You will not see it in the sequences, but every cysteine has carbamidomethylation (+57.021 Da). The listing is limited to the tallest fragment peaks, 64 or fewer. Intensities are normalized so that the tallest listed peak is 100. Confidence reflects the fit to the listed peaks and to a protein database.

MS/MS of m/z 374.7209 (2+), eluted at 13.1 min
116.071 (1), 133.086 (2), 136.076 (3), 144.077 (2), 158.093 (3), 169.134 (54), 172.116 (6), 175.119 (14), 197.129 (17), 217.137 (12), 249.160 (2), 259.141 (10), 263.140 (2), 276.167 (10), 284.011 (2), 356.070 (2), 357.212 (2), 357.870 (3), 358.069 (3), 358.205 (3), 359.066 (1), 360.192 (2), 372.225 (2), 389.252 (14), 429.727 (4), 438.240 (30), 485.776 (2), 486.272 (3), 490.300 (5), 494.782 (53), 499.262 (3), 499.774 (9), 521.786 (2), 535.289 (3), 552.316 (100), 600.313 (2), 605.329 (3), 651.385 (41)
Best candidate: PVYITR
Probability correct: 0.99
Modified residues: none; Molecular formula: C35H57N9O9; Precursor mass error: -0.9 ppm; Share of listed intensity explained: 64%; Backbone bonds with an ion: 5 of 5; Organism: Homo sapiens
Fragment annotation: [(136.076, "Y immonium"), (158.093, "y_1-NH3"), (169.134, "a_2"), (175.119, "y_1"), (197.129, "b_2"), (259.141, "y_2-NH3"), (263.140, "VY internal"), (276.167, "y_2"), (360.192, "b_3"), (372.225, "y_3-NH3"), (389.252, "y_3"), (535.289, "y_4-NH3"), (552.316, "y_4"), (651.385, "y_5")]

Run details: The sample was obtained from Homo sapiens. The enzyme used for digestion was trypsin. Ion dissociation was performed by HCD.